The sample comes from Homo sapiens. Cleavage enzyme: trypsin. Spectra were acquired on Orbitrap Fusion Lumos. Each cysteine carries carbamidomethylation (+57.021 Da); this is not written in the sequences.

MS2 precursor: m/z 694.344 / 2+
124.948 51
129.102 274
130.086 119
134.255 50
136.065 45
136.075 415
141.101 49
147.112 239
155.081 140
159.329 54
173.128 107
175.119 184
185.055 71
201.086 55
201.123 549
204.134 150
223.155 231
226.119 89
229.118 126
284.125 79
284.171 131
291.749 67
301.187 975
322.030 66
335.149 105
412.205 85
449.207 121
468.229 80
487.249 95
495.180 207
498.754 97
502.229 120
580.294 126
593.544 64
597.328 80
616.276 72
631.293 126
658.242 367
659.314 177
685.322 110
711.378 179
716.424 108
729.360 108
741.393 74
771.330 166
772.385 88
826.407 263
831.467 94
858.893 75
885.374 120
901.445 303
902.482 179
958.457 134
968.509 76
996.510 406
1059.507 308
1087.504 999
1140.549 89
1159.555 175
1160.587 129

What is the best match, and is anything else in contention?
{"(-17.03)-QRDYILEGEPGK": "99%"}

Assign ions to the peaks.
129.102 (y1-H2O), 130.086 (y1-NH3), 136.075 (imm Y), 147.112 (y1), 204.134 (y2), 284.125 (GEP internal), 301.187 (y3), 487.249 (y5), 659.314 (b5), 711.378 (y7-H2O), 772.385 (b6), 901.445 (b7), 958.457 (b8), 1059.507 (a9), 1087.504 (b9)